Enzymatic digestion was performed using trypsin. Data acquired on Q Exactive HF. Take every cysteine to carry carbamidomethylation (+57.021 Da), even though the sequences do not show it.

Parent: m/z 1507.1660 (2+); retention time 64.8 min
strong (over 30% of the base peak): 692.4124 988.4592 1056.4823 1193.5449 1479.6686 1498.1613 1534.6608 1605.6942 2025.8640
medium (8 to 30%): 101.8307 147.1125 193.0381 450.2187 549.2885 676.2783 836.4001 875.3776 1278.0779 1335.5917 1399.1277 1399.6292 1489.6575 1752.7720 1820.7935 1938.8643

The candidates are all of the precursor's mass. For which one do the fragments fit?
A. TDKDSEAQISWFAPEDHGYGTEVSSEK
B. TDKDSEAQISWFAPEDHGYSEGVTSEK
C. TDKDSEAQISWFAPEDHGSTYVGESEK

A
Matched fragment ions of the b and y series: 17 for A, 15 for B and 14 for C.

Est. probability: 0.99
Ion assignments:
  1534.6608 y14+
  1498.1613 parent-H2O++
  1605.6942 y15+
  1193.5449 y11+
  988.4592 b9+
  1479.6686 b13+
  1056.4823 y10+
  2025.8640 y18+
  1399.6292 y25++ isotope
  450.2187 y4+
  676.2783 b6+
  1399.1277 y25++
  1938.8643 y17+
  1820.7935 b16+
  875.3776 b8+
  836.4001 y8+
  1752.7720 y16+
  549.2885 y5+
  147.1125 y1+